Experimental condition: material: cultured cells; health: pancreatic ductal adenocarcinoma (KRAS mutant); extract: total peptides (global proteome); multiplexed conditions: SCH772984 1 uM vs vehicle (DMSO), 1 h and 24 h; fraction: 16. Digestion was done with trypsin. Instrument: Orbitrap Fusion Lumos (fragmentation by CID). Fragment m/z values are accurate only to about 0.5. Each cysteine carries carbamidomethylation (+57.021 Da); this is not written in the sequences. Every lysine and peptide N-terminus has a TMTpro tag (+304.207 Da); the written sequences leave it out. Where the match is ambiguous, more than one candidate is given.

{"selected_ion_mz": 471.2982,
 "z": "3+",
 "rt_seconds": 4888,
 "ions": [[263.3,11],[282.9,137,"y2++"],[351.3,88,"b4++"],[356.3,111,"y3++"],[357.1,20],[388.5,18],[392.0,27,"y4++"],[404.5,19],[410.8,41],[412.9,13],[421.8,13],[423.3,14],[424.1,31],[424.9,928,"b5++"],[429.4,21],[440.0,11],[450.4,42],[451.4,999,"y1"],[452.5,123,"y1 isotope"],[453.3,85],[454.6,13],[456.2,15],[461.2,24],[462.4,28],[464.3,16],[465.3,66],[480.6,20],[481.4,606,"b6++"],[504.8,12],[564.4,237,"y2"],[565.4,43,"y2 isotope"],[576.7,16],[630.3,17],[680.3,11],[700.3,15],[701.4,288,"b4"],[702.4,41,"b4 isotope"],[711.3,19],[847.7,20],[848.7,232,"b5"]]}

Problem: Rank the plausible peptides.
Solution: VPEAFLK
Confidence in the match: very high, 98%

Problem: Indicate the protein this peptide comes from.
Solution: NAD(P)H oxidoreductase RTN4IP1, mitochondrial (RTN4IP1, Q8WWV3), residues 375 to 381.

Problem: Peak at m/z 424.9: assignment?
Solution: Peak m/z 424.9 -> b5++: the first 5 residues (VPEAF), charge 2+.